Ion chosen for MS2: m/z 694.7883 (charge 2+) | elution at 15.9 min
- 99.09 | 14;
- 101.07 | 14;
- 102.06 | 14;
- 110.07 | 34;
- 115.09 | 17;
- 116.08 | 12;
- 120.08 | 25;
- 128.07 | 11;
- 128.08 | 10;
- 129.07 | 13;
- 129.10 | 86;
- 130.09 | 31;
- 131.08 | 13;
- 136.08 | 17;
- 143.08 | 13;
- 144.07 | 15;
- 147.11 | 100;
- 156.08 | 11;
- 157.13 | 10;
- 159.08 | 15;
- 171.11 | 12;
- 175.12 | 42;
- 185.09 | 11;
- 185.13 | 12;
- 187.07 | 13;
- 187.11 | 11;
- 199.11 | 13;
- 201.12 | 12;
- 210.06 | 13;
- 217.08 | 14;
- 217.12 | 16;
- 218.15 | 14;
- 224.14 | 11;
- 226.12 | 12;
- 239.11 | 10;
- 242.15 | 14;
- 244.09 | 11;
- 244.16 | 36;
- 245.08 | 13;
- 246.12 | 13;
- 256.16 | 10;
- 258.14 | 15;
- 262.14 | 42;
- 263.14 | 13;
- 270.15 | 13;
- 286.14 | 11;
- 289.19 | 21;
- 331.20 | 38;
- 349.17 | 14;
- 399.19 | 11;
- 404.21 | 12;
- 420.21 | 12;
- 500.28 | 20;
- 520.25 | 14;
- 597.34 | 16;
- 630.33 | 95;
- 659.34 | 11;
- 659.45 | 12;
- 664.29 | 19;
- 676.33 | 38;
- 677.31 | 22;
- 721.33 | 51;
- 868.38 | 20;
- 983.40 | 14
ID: SSSGSDFGGSSGGGSR
Posterior probability: 90%
Chemical formula: C52H81N19O26 | Monoisotopic mass: 1387.5600 Da | Precursor error: +1.5 ppm | Share of listed intensity explained: 15% | Bonds covered: 6 of 15 | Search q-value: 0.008 | Taxon: Caenorhabditis elegans | Neutral mass: 1387.562 Da | Residues the ladder does not order: S1-S5, G9-S10, S11-S15
Fragment ions:
y9+ 721.33
y1+ 175.12
imm F 120.08
y10+ 868.38
y8+ 664.29
y11+ 983.40
y6+ 520.25
b3-H2O+ 244.09

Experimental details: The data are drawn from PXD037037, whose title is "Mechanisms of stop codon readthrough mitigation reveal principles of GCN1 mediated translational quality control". Species listed for the study: Caenorhabditis elegans and Homo sapiens. The digesting enzyme was trypsin. Acquired on Q Exactive HF with HCD.